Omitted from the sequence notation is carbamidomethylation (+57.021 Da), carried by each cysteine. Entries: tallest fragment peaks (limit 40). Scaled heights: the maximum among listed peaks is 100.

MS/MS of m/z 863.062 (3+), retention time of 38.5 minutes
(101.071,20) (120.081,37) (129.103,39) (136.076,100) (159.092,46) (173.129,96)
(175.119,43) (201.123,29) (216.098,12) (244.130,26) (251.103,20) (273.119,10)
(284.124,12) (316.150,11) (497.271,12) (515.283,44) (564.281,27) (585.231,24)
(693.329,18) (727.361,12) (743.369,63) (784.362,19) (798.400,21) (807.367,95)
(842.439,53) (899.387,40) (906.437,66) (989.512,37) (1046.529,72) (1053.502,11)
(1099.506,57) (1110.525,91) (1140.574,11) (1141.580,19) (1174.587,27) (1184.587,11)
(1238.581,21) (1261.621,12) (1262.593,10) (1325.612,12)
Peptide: TVDKAPDAWDYSQGFVNEEM(ox)IR
Est. probability: 99%
PTMs: oxidation on M20; Bonds covered: 15 of 21; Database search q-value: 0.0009; Protein match: NADH-cytochrome b5 reductase 3 (Cyb5r3, Q9DCN2); Organism: Mus musculus; Peptide ends: one end was not made by the enzyme; Order taken from the database: T1-V2, K4-A5, P6-D7, W9-D10, E19-I21
Matched peaks: y(1) = 175.119, y(4) = 564.281, y(5) = 693.329, y(6) = 807.367, y(7) = 906.437, y(8) = 1053.502, y(9) = 1110.525, y(10) = 1238.581, y(11) = 1325.612, b(2) = 201.123, b(3) = 316.150, b(5) = 515.283, b(7) = 727.361, b(8) = 798.400, b(10) = 1099.506, y(6)-64 = 743.369, y(7)-64 = 842.439, y(8)-64 = 989.512, y(9)-64 = 1046.529, y(10)-64 = 1174.587, y(11)-64 = 1261.621, b(5)-18 = 497.271, a(2) = 173.129, int(SQ) = 216.098, int(DK) = 244.130, int(YS) = 251.103, int(SQG) = 273.119, int(APD) = 284.124, int(PDAWD) = 585.231, imm. Q = 101.071, imm. F = 120.081, imm. Y = 136.076, imm. W = 159.092

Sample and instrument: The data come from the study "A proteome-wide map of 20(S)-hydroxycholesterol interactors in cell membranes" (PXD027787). Sample origin: Mus musculus. Recorded for this sample: strain: NIH3T3; material: cell lysate; extract: biotinylated 20(S)-hydroxycholesterol probe pulldown. enzyme=trypsin. Fragmentation technique: HCD.